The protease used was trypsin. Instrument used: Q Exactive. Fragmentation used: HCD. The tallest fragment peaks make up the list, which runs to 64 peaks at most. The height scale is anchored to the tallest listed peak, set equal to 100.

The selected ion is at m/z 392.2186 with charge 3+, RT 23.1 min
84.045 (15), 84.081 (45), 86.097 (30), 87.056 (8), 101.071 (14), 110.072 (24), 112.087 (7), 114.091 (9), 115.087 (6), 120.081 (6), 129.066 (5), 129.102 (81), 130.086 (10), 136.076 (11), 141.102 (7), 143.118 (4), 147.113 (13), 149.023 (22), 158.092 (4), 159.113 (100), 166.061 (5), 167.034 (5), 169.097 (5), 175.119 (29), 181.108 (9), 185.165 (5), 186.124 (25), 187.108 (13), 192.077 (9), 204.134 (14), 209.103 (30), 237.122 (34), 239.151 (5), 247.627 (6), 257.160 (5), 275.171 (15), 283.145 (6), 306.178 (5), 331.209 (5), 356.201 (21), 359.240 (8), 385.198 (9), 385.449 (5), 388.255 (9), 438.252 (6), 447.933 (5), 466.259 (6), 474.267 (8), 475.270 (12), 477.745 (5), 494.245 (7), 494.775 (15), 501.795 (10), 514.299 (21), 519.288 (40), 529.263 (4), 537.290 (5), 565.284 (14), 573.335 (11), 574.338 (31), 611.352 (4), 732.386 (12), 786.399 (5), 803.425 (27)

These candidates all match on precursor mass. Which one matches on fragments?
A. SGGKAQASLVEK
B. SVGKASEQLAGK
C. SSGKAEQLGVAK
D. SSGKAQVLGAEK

Answer: B
b and y ions matched: 2 for A, 9 for B, 2 for C and 1 for D.

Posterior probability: 0.99
Peak annotations:
y1: 147.113
y2: 204.134
y3: 275.171
y4: 388.255
y7: 732.386
y8: 803.425
y9++: 466.259
y10++: 494.775
b2: 187.108
y1-H2O: 129.102
y1-NH3: 130.086
y2-H2O: 186.124
y3-H2O: 257.160
y8-NH3: 786.399
b2-H2O: 169.097
b8-H2O++: 385.198
b10-NH3++: 477.745
a2: 159.113
imm E-H2O: 84.045
imm K-NH3: 84.081
imm L/I: 86.097
imm Q: 101.071